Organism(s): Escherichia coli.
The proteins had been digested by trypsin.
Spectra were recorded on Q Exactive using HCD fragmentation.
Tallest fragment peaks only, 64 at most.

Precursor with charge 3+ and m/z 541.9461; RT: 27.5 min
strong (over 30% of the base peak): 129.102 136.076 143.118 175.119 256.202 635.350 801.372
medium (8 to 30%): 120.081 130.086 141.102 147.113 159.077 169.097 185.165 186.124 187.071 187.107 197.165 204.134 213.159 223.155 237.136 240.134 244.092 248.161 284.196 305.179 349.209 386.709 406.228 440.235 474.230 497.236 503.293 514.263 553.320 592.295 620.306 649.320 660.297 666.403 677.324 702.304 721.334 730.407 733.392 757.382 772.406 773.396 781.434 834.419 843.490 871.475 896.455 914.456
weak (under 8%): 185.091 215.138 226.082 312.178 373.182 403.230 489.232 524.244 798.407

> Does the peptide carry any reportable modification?
Yes: carbamidomethylation on the N-terminus.

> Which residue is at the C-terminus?
Lysine, i.e. K.

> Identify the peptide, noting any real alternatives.
(+57.02)-KAEQYLLENETTK (prob. 85%); or something else (prob. 15%)

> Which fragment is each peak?
136.076: immonium Y; 129.102: y1-H2O; 834.419: y7; 147.113: y1; 130.086: y1-NH3; 514.263: b4; 677.324: b5; 721.334: y6; 772.406: b6-H2O; 120.081: b2-H2O++; 592.295: y5; 240.134: b2-NH3; 186.124: b1; 349.209: y3; 660.297: b5-NH3; 497.236: b4-NH3; 248.161: y2; 185.091: b3-NH3++

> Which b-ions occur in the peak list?
b1, b4 and b5.

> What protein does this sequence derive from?
Aspartate aminotransferase (aspC, P00509), residues 51 to 63.